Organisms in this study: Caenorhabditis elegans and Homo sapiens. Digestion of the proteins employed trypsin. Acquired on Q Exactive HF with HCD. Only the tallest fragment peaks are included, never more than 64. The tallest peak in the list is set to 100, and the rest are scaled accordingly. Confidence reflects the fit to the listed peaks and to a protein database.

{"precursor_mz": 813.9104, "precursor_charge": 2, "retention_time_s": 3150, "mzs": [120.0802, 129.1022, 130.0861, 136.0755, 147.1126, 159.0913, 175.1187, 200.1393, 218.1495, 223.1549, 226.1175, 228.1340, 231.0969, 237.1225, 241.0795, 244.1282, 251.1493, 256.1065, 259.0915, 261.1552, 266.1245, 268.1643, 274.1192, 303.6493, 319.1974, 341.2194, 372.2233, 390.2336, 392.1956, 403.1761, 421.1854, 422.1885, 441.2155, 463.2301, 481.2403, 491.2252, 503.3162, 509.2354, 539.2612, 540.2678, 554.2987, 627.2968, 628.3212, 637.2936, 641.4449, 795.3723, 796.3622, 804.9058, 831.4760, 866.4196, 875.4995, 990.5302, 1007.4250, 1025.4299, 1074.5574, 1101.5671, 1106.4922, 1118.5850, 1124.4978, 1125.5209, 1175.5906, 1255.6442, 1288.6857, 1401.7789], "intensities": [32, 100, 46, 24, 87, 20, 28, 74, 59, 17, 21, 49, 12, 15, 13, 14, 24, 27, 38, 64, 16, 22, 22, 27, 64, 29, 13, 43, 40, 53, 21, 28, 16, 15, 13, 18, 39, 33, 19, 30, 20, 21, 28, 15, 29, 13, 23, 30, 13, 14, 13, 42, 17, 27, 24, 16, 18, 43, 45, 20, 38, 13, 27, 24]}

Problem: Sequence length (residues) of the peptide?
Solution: Residues: 14.

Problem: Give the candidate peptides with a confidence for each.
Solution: EELHQDC(+57.02)LVLATAK
Assignment confidence: secure, 99%
Lower-ranked matches: none

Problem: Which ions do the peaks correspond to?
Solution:
* 147.1126 = y1
* 218.1495 = y2
* 319.1974 = y3
* 390.2336 = y4
* 503.3162 = y5
* 875.4995 = y8
* 990.5302 = y9
* 1118.5850 = y10
* 1255.6442 = y11
* 628.3212 = y11^2
* 259.0915 = b2
* 509.2354 = b4
* 637.2936 = b5
* 1025.4299 = b8
* 1124.4978 = b9
* 129.1022 = y1-18
* 130.0861 = y1-17
* 200.1393 = y2-18
* 372.2233 = y4-18
* 1101.5671 = y10-17
* 241.0795 = b2-18
* 491.2252 = b4-18
* 1007.4250 = b8-18
* 1106.4922 = b9-18
* 231.0969 = a2
* 481.2403 = a4
* 804.9058 = p-18^2
* 223.1549 = int LH-28
* 226.1175 = int ATA-18
* 244.1282 = int ATA
* 251.1493 = int LH
* 266.1245 = int HQ
* 274.1192 = int C(+57.02)L

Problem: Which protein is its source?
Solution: Gem-associated protein 5 (GEMIN5, Q8TEQ6, Homo sapiens), residues 861 to 874.

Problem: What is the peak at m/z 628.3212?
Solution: That peak, m/z 628.3212, is y11^2: the last 11 residues (HQDCLVLATAK), charge 2+.